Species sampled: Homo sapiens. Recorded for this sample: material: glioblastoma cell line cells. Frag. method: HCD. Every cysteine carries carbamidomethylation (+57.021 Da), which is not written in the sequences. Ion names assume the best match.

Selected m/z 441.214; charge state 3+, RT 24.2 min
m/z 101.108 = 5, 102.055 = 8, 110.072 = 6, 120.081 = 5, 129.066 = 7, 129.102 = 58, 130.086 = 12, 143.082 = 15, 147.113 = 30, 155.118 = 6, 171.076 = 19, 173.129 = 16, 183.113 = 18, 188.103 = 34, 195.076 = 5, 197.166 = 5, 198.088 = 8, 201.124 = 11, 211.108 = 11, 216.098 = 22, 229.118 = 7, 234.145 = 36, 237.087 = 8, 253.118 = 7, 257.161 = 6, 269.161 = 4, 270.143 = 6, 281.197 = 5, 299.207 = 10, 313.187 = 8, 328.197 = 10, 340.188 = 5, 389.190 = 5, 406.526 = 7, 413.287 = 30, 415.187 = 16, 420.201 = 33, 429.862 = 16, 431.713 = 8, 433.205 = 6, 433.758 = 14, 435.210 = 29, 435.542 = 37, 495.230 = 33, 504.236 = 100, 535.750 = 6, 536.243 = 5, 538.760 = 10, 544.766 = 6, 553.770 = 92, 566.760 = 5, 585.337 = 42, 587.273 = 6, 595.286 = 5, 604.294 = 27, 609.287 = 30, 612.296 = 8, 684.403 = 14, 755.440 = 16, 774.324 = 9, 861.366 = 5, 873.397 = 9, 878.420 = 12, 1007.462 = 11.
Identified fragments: {"101.108": "immonium K", "102.055": "immonium E", "129.102": "y1-H2O", "130.086": "y1-NH3", "147.113": "y1", "173.129": "internal TV-CO", "183.113": "internal TV-H2O", "188.103": "a2", "198.088": "b2-H2O", "201.124": "internal TV", "211.108": "internal VE-H2O", "216.098": "b2", "229.118": "internal VE", "234.145": "y2", "389.190": "y6++", "435.210": "precursor-H2O+++", "435.542": "precursor-NH3+++", "495.230": "y8-H2O++", "504.236": "y8++", "544.766": "y9-H2O++", "553.770": "y9++", "595.286": "y10-H2O++", "604.294": "y10++", "878.420": "y7", "1007.462": "y8"}
Sequence: NTVETEREESK
Estimated probability: 0.99
Elemental formula: C52H88N16O24; Explained intensity: 59%; Backbone bonds with an ion: 7 of 10; Taxon: Homo sapiens; Precursor neutral mass: 1320.620 Da